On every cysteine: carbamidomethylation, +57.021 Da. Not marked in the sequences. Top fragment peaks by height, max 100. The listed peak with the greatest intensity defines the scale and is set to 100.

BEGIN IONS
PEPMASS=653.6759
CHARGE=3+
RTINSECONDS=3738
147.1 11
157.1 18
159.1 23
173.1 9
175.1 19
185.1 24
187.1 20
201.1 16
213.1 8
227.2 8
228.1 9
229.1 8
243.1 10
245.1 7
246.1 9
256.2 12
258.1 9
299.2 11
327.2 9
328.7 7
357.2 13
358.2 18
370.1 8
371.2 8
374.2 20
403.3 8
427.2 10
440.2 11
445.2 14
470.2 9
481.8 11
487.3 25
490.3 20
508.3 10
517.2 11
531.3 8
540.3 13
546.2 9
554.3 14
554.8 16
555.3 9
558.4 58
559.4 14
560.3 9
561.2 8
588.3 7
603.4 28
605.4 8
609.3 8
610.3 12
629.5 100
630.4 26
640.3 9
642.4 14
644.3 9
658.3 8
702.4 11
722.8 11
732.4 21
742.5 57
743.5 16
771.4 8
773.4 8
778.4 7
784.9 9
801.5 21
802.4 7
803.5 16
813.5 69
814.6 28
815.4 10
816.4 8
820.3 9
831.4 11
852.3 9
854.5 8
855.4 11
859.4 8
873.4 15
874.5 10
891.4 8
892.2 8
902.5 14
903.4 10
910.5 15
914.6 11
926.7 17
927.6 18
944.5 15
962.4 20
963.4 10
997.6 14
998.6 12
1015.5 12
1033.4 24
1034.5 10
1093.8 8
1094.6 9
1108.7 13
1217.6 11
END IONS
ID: EDMSLEDAAALAIAAINLK (prob. 99%)
Elemental formula: C84H143N21O30S
Calculated monoisotopic mass: 1958.0030 Da
Mass error: +1.4 ppm
Intensity explained: 44%
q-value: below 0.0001
From protein: Proteasome endopeptidase complex (Nmar_1314, A9A2H1)
Position in protein: 180-198
Organism: Nitrosopumilus maritimus
Observed mass: 1958.006 Da
Residues the ladder does not order: E1-D2, M3-D7, N17-L18
Peak identities: y1 +K = 147.1; y3 +NL = 374.2; y4 +I = 487.3; y5 +A = 558.4; y6 +A = 629.5; y7 +I = 742.5; y8 +A = 813.5; y9 +L = 926.7; b2 +ED = 245.1; b7 = 820.3; b8 +A = 891.4; b9 +A = 962.4; b9 2+ = 481.8; b10 +A = 1033.4; b10 2+ = 517.2; b12 +LA = 1217.6; b12 2+ = 609.3; y3-NH3 = 357.2; b3-H2O = 358.2; b4-H2O = 445.2; b8-H2O = 873.4; b10-H2O = 1015.5; y5 isotope = 559.4; y6 isotope = 630.4; y7 isotope = 743.5; y8 isotope = 814.6; b8-H2O isotope = 874.5; b9 isotope = 963.4; b10 isotope = 1034.5

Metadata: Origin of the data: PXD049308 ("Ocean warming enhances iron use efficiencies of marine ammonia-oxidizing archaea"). Sample origin: Nitrosopumilus maritimus SCM1. Sample details: strain: SCM1; material: whole cells; medium: trace metal clean medium with 1 mM ammonia. Enzyme: trypsin. The data come from Orbitrap Fusion. Low-resolution MS/MS; allow 0.5 m/z on fragment masses.